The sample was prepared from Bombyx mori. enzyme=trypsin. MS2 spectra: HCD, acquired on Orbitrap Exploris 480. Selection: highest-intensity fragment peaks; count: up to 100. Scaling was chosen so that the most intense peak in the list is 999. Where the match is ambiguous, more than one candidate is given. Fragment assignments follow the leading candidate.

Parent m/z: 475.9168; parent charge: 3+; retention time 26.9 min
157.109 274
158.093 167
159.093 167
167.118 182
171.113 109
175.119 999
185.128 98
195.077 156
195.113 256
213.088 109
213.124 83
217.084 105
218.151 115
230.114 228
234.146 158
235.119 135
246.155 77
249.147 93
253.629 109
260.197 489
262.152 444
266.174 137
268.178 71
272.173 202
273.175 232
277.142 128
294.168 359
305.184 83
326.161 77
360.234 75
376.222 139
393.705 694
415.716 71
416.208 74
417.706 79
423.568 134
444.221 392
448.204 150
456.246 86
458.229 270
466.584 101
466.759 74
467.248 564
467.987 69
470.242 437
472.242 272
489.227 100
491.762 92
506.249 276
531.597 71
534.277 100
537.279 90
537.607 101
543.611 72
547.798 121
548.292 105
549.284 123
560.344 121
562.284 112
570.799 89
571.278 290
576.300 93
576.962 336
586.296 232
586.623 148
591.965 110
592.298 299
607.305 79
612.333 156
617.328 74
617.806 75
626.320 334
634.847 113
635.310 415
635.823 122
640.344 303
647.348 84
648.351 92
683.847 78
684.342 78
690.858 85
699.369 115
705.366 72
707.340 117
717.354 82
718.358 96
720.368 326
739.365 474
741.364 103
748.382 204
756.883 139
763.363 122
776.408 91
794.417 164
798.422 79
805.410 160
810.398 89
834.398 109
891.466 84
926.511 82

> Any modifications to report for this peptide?
No modification to report.

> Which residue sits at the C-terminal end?
R, that is, arginine.

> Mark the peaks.
ion	m/z
y1 +R	175.119
y4 +PGD	444.221
y6++ +WR	393.705
y7++ +E	458.229
y9++ +PE	571.278
y10++ +K	635.310
b5	640.344
b7++ +WR	491.762
b10++ +PGD	626.320
y1-H2O	157.109
y1-NH3	158.093
b2-NH3	268.178
b10-NH3++	617.806
parent-NH3+++	470.242
immonium W	159.093

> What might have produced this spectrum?
RKPEEWRPGDR
Conf.: 99%

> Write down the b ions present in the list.
b5, b7 and b10.